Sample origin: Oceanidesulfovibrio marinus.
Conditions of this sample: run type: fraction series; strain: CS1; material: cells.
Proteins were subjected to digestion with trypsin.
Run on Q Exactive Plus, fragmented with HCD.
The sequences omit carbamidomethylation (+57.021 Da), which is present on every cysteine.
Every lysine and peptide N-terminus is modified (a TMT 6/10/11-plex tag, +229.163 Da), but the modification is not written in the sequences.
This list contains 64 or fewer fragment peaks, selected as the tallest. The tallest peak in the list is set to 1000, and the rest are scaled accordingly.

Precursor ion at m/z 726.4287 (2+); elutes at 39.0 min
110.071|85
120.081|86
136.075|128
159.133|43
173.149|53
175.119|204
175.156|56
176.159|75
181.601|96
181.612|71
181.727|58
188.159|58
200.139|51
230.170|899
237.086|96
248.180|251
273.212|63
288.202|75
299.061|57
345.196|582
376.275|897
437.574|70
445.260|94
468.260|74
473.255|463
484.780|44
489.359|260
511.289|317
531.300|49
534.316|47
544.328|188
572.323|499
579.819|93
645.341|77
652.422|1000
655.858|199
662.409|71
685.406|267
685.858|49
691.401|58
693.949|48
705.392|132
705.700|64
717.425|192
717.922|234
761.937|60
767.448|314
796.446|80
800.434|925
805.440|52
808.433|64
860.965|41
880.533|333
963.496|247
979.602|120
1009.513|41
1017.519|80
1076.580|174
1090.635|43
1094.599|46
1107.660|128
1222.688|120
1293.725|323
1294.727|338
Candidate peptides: {"DQVIDYIK": "confident"}
Modifications: only the fixed ones | Chemical formula: C61[13C]8H112N12[15N]2O19 | Calculated mass: 1450.8437 Da | Precursor error: -0.6 ppm | Bond coverage: 7 of 7 | Protein match: Uncharacterized protein (DQK91_07170, A0A6P1ZM83) | Residues: 85-92 | Taxon: Oceanidesulfovibrio marinus | Observed mass: 1450.843 Da
Matched peaks:
* 136.075 = Imm-Y
* 230.170 = cleaved tag
* 345.196 = b(1)
* 376.275 = y(1)
* 445.260 = a(2)
* 473.255 = b(2)
* 489.359 = y(2)
* 544.328 = a(3)
* 572.323 = b(3)
* 652.422 = y(3)
* 685.406 = b(4)
* 717.425 = precursor-H2O 2+
* 717.922 = precursor-H2O 2+ iso1
* 767.448 = y(4)
* 800.434 = b(5)
* 880.533 = y(5)
* 963.496 = b(6)
* 979.602 = y(6)
* 1076.580 = b(7)
* 1090.635 = y(7)-NH3
* 1107.660 = y(7)